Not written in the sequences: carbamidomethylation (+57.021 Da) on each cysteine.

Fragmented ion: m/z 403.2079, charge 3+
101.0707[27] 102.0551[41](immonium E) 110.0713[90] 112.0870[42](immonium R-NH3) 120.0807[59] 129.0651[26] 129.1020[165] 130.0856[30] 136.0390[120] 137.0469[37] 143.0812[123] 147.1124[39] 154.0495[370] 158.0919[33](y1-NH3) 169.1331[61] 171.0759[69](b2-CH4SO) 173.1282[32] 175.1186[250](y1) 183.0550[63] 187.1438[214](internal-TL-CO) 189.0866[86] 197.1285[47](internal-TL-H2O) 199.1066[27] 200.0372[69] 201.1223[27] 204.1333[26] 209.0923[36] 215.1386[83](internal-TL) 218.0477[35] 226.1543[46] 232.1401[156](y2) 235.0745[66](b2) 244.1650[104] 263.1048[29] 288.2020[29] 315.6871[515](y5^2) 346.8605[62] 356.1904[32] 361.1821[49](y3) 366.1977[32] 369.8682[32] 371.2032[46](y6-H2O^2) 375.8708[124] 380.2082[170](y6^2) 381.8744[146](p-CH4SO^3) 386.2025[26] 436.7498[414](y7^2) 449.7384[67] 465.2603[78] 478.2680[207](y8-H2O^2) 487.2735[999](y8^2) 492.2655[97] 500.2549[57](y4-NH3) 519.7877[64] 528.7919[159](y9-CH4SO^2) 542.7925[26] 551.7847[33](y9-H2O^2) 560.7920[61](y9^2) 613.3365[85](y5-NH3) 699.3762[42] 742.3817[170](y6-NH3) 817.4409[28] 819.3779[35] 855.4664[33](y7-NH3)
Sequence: SM[Oxidation]TLEIREGR
Probability correct: 99%
Alternative assignments: none
Modified residues: oxidation on M2 | Formula: C48H86N16O18S | Monoisotopic mass: 1206.6027 Da | Precursor mass error: -0.7 ppm | Explained intensity: 62% | Bond coverage: 8 of 9 | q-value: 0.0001 | Measured neutral mass: 1206.602 Da

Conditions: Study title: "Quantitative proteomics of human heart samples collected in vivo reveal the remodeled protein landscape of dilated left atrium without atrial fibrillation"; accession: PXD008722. The specimen is from Homo sapiens. Sample conditions: material: right atrium biopsy; clinical group: mitral valve regurgitation; fraction: 3. Enzyme used for proteolysis: trypsin. Setup: Q Exactive, HCD.